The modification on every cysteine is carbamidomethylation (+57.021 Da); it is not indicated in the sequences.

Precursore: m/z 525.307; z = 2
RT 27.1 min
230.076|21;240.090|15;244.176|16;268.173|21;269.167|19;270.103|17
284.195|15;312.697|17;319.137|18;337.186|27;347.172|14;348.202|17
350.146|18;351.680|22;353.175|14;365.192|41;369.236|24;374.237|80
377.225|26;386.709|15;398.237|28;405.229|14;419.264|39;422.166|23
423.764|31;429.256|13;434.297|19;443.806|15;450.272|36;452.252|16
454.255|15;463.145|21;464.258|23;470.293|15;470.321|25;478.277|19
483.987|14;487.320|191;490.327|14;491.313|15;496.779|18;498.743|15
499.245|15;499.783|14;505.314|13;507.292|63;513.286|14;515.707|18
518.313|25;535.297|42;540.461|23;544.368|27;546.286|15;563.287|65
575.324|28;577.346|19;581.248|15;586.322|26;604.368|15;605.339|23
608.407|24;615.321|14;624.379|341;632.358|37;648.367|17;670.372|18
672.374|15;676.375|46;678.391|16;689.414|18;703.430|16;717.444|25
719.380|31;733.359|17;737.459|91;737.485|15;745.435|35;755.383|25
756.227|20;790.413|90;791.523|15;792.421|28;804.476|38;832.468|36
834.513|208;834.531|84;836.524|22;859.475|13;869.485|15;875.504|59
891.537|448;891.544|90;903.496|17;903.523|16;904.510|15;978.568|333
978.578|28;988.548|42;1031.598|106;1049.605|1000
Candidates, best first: {"ASGPLHLNIK": "secure, 99%"}
Modified residues: none | Backbone bonds with an ion: 9 of 9 | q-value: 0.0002 | Organism: Caulobacter vibrioides | Stretches of unproven order: none
What each peak is: 1049.605: precursor | 624.379: y5 | 978.568: y9 | 834.513: y7 | 487.320: y4 | 737.459: y6 | 790.413: b8 | 891.544: y8 | 374.237: y3 | 563.287: b6 | 875.504: a9 | 676.375: b7 | 535.297: a6 | 365.192: internal HLN | 575.324: internal PLHLN | 369.236: y6^2 | 478.277: internal LHLN | 348.202: internal PLH | 903.496: b9 | 312.697: y5^2 | 452.252: b9^2 | 386.709: b8-H2O^2 | 470.293: y4-NH3

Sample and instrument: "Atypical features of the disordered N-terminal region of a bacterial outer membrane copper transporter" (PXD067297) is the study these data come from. The sample was sourced from Caulobacter vibrioides NA1000. Conditions of this sample: strain: NA1000; medium: PYE. The protease used was trypsin. Analysis was carried out on timsTOF Pro.